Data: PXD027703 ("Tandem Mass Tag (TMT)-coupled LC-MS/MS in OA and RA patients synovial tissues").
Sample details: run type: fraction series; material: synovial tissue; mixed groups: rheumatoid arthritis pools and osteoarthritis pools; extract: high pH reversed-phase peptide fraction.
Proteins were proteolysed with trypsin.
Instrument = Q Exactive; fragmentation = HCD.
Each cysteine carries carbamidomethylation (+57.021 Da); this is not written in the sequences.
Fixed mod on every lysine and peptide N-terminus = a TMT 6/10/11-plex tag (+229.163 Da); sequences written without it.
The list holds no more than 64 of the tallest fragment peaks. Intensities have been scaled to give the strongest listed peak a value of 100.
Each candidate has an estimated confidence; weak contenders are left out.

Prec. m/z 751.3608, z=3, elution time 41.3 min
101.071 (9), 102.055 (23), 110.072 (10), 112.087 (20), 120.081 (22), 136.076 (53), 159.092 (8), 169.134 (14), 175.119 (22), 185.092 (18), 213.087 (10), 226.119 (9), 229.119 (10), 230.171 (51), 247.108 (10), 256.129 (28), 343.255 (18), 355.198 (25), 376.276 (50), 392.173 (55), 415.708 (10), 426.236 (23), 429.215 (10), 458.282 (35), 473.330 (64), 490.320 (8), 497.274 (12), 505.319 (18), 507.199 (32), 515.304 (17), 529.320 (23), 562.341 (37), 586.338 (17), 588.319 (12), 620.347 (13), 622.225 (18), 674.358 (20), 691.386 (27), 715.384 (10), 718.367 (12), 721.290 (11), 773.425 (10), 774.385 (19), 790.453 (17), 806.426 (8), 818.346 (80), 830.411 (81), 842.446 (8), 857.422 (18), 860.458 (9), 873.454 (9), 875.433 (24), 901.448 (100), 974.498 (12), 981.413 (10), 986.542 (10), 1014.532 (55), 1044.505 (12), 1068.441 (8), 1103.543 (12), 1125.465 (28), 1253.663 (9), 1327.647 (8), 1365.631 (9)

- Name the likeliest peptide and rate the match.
  LDQEDALLGSYPVDDGCR, probability 0.99

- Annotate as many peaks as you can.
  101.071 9 Imm-Q
102.055 23 Imm-E
110.072 10 ?
112.087 20 Imm-R-NH3
120.081 22 ?
136.076 53 Imm-Y
159.092 8 ?
169.134 14 ?
175.119 22 y1
185.092 18 ?
213.087 10 ?
226.119 9 ?
229.119 10 ?
230.171 51 whole tag
247.108 10 ?
256.129 28 ?
343.255 18 b1
355.198 25 ?
376.276 50 ?
392.173 55 y3
415.708 10 ?
426.236 23 ?
429.215 10 ?
458.282 35 b2
473.330 64 ?
490.320 8 ?
497.274 12 ?
505.319 18 ?
507.199 32 y4
515.304 17 ?
529.320 23 ?
562.341 37 ?
586.338 17 b3
588.319 12 ?
620.347 13 ?
622.225 18 y5
674.358 20 ?
691.386 27 ?
715.384 10 b4
718.367 12 ?
721.290 11 y6
773.425 10 ?
774.385 19 ?
790.453 17 ?
806.426 8 ?
818.346 80 y7
830.411 81 b5
842.446 8 ?
857.422 18 ?
860.458 9 ?
873.454 9 a6
875.433 24 ?
901.448 100 b6
974.498 12 ?
981.413 10 y8
986.542 10 a7
1014.532 55 b7
1044.505 12 ?
1068.441 8 y9
1103.543 12 ?
1125.465 28 y10
1253.663 9 b10-H2O
1327.647 8 ?
1365.631 9 ?

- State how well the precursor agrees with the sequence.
  By calculation the m/z is 751.3616, which means an error of -1.1 ppm.

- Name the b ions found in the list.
  b1, b2, b3, b4, b5, b6 and b7.